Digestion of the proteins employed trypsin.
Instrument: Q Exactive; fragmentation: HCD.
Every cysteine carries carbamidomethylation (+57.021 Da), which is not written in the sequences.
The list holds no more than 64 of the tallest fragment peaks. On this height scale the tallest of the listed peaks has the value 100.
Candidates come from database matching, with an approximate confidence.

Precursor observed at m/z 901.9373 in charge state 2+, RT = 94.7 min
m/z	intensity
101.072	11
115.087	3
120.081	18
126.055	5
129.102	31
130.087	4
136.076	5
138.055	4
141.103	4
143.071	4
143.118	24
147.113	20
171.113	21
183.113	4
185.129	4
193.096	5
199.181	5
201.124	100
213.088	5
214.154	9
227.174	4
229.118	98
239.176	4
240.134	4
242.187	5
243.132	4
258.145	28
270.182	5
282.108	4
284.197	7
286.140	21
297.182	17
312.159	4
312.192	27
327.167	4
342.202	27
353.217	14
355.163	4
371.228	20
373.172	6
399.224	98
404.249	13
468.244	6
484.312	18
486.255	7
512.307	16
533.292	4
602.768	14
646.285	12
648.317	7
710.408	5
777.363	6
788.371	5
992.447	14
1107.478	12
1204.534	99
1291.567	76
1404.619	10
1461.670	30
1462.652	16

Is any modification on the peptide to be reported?
Negative.

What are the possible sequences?
DIIGLSPDSQEDESGIK
Certainty: high, 99%

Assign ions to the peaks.
101.072 = immonium Q; 129.102 = y(1)-H2O; 130.087 = y(1)-NH3; 143.118 = internal-IG-CO; 147.113 = y(1); 171.113 = internal-IG; 199.181 = internal-II-CO; 201.124 = a(2); 213.088 = internal-PD; 227.174 = internal-II; 229.118 = b(2); 240.134 = internal-GLS-H2O; 242.187 = y(2)-H2O; 258.145 = internal-GLS; 284.197 = internal-IIG; 342.202 = b(3); 371.228 = a(4); 399.224 = b(4); 404.249 = y(4); 484.312 = a(5); 512.307 = b(5); 533.292 = y(5); 602.768 = y(11)^2; 646.285 = y(12)^2; 648.317 = y(6); 777.363 = y(7); 992.447 = y(9); 1107.478 = y(10); 1204.534 = y(11); 1291.567 = y(12); 1461.670 = y(14)

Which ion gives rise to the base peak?
The signal at m/z 201.124 corresponds to a(2), namely the first 2 residues (DI), charge 1+, minus CO.

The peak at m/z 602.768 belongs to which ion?
m/z 602.768 represents y(11)^2, namely the last 11 residues (PDSQEDESGIK), charge 2+.

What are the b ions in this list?
b2, b3, b4 and b5.